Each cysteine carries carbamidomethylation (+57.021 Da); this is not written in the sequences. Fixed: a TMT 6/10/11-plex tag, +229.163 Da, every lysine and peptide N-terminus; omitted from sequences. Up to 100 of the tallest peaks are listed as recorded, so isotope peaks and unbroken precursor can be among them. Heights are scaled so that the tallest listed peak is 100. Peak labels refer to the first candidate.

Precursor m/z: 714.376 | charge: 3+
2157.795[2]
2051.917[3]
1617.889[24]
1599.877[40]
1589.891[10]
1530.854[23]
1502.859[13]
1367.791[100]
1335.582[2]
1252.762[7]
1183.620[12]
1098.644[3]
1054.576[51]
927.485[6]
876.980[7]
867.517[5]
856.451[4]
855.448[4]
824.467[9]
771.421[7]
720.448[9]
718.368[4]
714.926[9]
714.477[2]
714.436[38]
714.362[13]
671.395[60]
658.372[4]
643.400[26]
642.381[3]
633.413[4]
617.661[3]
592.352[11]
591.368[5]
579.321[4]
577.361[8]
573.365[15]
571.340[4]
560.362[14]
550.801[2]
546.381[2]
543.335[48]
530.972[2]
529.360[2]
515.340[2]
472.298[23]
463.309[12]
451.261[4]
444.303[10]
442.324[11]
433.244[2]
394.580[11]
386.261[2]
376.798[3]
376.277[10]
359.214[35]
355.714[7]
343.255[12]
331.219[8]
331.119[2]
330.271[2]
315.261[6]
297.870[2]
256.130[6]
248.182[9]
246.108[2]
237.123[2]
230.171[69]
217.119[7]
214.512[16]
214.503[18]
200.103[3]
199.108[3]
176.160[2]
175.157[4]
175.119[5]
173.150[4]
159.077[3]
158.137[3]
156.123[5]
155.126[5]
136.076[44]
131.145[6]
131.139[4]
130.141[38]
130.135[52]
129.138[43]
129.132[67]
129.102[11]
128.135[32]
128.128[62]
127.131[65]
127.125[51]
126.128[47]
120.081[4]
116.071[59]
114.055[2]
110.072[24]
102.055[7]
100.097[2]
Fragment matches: Imm-H = 110.072; y(1) = 116.071; reporter ion = 126.128; reporter ion = 127.125; reporter ion = 127.131; reporter ion = 128.128; reporter ion = 128.135; reporter ion = 129.132; reporter ion = 129.138; reporter ion = 130.135; reporter ion = 130.141; reporter ion = 131.139; reporter ion = 131.145; Imm-Y = 136.076; y(2)-H2O = 199.108; y(2) = 217.119; whole tag = 230.171; int. SGT = 246.108; y(3)-H2O = 256.130; a(1) = 315.261; b(1) = 343.255; b(4)^2+ = 355.714; b(2) = 442.324; b(3) = 573.365; b(6)^2+ = 591.368; int. NKAD = 658.372; b(5) = 824.467; b(7) = 1252.762; b(8) = 1367.791; a(9) = 1502.859; b(9) = 1530.854; a(10) = 1589.891; b(10)-H2O = 1599.877; b(10) = 1617.889
Sequences that fit:
1. LVMHNKADYSYSGTP | 99%
Mods: only the fixed ones
Theoretical neutral mass: 2140.1029 Da
Source protein: Protein unc-119 homolog A (UNC119, Q13432)
Species: Homo sapiens

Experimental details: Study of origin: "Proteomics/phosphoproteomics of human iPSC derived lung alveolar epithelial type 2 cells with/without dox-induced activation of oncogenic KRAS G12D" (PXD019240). The sample comes from Homo sapiens. Digested with trypsin. Note that the instrument was Q Exactive HF-X. These are deconvoluted peaks, so an ion of higher charge, the precursor included, can appear at its 1+ m/z.